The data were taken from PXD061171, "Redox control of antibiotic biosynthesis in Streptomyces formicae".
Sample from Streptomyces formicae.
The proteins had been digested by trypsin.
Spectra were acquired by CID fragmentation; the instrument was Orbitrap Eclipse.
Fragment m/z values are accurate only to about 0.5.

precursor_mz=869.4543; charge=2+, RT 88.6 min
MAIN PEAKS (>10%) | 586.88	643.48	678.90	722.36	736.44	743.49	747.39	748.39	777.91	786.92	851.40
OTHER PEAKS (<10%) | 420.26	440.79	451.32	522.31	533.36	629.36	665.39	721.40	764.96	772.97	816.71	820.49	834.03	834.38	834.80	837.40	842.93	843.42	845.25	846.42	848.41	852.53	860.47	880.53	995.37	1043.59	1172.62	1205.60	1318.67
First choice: [TMTpro]-DIPLHYELADTF [high]
Modifications: a TMTpro tag on the N-terminus
Molecular formula: C75[13C]7H121N15[15N]2O24
Error: -0.3 ppm
Intensity explained: 55%
Cleavages seen: 10 of 11
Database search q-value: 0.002
Neutral mass: 1736.894 Da
Cleavage: one end was not made by the enzyme
Order not shown by the fragments: P3-L4
Peak labels: 736.44 b10++, 643.48 b8++, 786.92 b11++, 586.88 b7++, 678.90 b9++, 777.91 b11-H2O++, 743.49 b4+, 1043.59 b6+, 880.53 b5+, 860.47 parent-H2O++, 533.36 b2+, 522.31 b6++, 1172.62 b7+, 420.26 b1+, 1205.60 y10+, 1318.67 y11+, 995.37 y8+